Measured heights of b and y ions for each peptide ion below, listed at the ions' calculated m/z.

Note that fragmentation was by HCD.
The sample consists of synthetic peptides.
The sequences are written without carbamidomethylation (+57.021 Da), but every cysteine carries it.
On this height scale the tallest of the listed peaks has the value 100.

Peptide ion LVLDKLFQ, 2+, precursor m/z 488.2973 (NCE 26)
(147.076,7.0) y1
(213.160,33.0) b2
(294.145,3.0) y2
(382.221,3.0) y6^2+
(431.755,3.0) y7^2+
(535.324,3.0) y4
(650.351,14.0) y5
(763.435,100.0) y6
(829.518,4.0) b7
(862.503,9.0) y7

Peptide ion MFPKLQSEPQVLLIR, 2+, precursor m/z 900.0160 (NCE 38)
(175.119,31.0) y1
(279.116,11.0) b2
(288.203,6.0) y2
(401.287,8.0) y3
(419.779,2.0) y7^2+
(514.371,11.0) y4
(613.440,3.0) y5
(617.348,8.0) b5
(712.435,6.0) y12^2+
(760.962,10.0) y13^2+
(838.551,100.0) y7
(967.594,17.0) y8
(1054.625,64.0) y9
(1182.684,58.0) y10
(1295.768,64.0) y11
(1423.863,11.0) y12
(1520.916,15.0) y13

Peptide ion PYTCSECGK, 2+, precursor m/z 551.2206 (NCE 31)
(147.113,7.0) y1
(204.134,7.0) y2
(261.123,27.0) b2
(362.171,8.0) b3
(364.165,20.0) y3
(421.163,2.0) y7^2+
(493.208,6.0) y4
(502.694,3.0) y8^2+
(522.202,3.0) b4
(580.240,16.0) y5
(738.276,1.0) b6
(740.270,26.0) y6
(841.318,100.0) y7
(1004.381,52.0) y8

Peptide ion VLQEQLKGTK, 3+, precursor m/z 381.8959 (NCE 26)
(147.113,15.7) y1
(213.160,23.5) b2
(248.160,5.9) y2
(305.182,37.3) y3
(337.713,5.9) y6^2+
(402.235,9.8) y7^2+
(433.277,21.6) y4
(466.264,62.7) y8^2+
(522.806,100.0) y9^2+
(546.361,19.6) y5
(674.420,23.5) y6
(803.462,58.8) y7
(931.521,5.9) y8

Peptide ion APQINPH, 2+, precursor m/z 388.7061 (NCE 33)
(156.077,100.0) y1
(169.097,10.0) b2
(253.130,88.0) y2
(353.188,44.0) y6^2+
(367.172,14.0) y3
(480.257,21.0) y4
(608.315,14.0) y5
(705.368,3.0) y6

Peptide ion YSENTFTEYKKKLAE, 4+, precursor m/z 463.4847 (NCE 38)
(148.060,64.0) y1
(219.098,54.0) y2
(251.103,35.0) b2
(332.182,6.0) y3
(358.737,9.0) y6^2+
(380.145,12.0) b3
(440.269,57.0) y7^2+
(460.277,34.0) y4
(494.188,15.0) b4
(504.790,14.0) y8^2+
(555.314,100.0) y9^2+
(588.372,43.0) y5
(595.236,13.0) b5
(628.848,20.0) y10^2+
(679.372,3.0) y11^2+
(716.466,27.0) y6
(879.530,25.0) y7
(1008.572,6.0) y8
(1109.620,5.0) y9

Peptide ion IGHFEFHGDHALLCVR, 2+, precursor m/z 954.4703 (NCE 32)
(175.119,24.0) y1
(274.187,6.0) y2
(308.172,73.0) b3
(434.218,19.0) y3
(455.240,23.0) b4
(547.302,19.0) y4
(584.283,37.0) b5
(589.298,8.0) y10^2+
(624.781,3.0) b11^2+
(660.386,13.0) y5
(662.833,6.0) y11^2+
(681.323,5.0) b12^2+
(727.354,11.0) y12^2+
(731.351,17.0) b6
(800.888,24.0) y13^2+
(867.414,3.0) b15^2+
(868.482,100.0) y7
(869.418,50.0) y14^2+
(897.928,22.0) y15^2+
(925.432,4.0) b8
(983.509,17.0) y8
(1040.531,86.0) y9
(1177.589,70.0) y10
(1248.554,7.0) b11
(1324.658,43.0) y11
(1361.639,7.0) b12
(1453.700,31.0) y12
(1600.769,18.0) y13

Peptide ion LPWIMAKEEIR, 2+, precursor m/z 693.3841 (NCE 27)
(175.119,5.6) y1
(211.144,16.7) b2
(288.203,16.7) y2
(397.223,22.2) b3
(510.307,11.1) b4
(546.288,5.6) y4
(588.316,33.3) y9^2+
(636.842,100.0) y10^2+
(674.383,11.1) y5
(745.420,16.7) y6
(876.461,44.4) y7
(989.545,22.2) y8
(1098.565,11.1) b9
(1175.624,27.8) y9

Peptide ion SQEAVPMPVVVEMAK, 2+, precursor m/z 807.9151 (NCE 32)
(147.113,2.0) y1
(216.098,33.0) b2
(345.140,25.0) b3
(349.190,2.0) y3
(416.178,40.0) b4
(436.749,1.0) y8^2+
(478.233,5.0) y4
(515.246,9.0) b5
(577.301,7.0) y5
(676.370,6.0) y6
(872.491,20.0) y8
(1003.531,2.0) y9
(1100.584,100.0) y10
(1199.653,7.0) y11
(1270.690,4.0) y12
(1399.732,3.0) y13

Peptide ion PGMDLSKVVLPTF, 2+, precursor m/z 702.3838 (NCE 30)
(155.081,12.0) b2
(166.086,14.0) y1
(267.134,15.0) y2
(286.122,5.0) b3
(364.187,100.0) y3
(365.184,11.0) b7^2+
(401.149,18.0) b4
(414.718,2.0) b8^2+
(477.271,14.0) y4
(514.233,7.0) b5
(520.794,3.0) b10^2+
(569.320,5.0) b11^2+
(601.265,7.0) b6
(619.844,4.0) b12^2+
(729.360,12.0) b7
(803.503,2.0) y7
(828.428,13.0) b8
(890.535,4.0) y8
(927.497,30.0) b9
(1003.619,2.0) y9
(1040.581,71.0) b10
(1118.646,3.0) y10
(1238.681,1.0) b12
(1306.708,2.0) y12

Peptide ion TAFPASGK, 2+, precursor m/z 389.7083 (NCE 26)
(147.113,3.0) y1
(173.092,48.0) b2
(204.134,3.0) y2
(230.132,12.0) y5^2+
(291.166,13.0) y3
(303.666,24.0) y6^2+
(320.160,6.0) b3
(362.203,9.0) y4
(459.256,100.0) y5
(606.325,86.0) y6
(677.362,12.0) y7

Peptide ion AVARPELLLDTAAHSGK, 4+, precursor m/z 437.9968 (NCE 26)
(147.113,3.0) y1
(171.113,29.0) b2
(204.134,2.0) y2
(214.616,3.0) y4^2+
(250.135,2.0) y5^2+
(285.653,5.0) y6^2+
(291.166,12.0) y3
(300.491,3.0) y9^3+
(312.677,2.0) b6^2+
(336.177,27.0) y7^2+
(338.186,3.0) y10^3+
(369.219,6.0) b7^2+
(393.691,30.0) y8^2+
(398.251,4.0) b4
(425.761,4.0) b8^2+
(428.225,18.0) y4
(450.233,45.0) y9^2+
(451.245,6.0) y13^3+
(499.262,30.0) y5
(503.279,5.0) y14^3+
(506.775,9.0) y10^2+
(526.958,100.0) y15^3+
(559.981,13.0) y16^3+
(563.317,1.0) y11^2+
(570.299,34.0) y6
(624.346,21.0) b6
(671.347,36.0) y7
(676.364,3.0) y13^2+
(737.430,33.0) b7
(786.374,69.0) y8
(850.515,13.0) b8
(899.458,23.0) y9

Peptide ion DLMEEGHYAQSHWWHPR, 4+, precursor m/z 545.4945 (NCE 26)
(175.119,1.0) y1
(229.118,14.0) b2
(272.172,2.0) y2
(391.198,1.0) y5^2+
(409.231,3.0) y3
(521.245,5.0) y12^3+
(564.259,7.0) y13^3+
(595.310,4.0) y4
(602.792,2.0) y9^2+
(607.273,21.0) y14^3+
(650.953,100.0) y15^3+
(684.323,5.0) y10^2+
(688.648,1.0) y16^3+
(752.853,2.0) y11^2+
(781.389,8.0) y5
(845.885,5.0) y13^2+
(910.406,3.0) y14^2+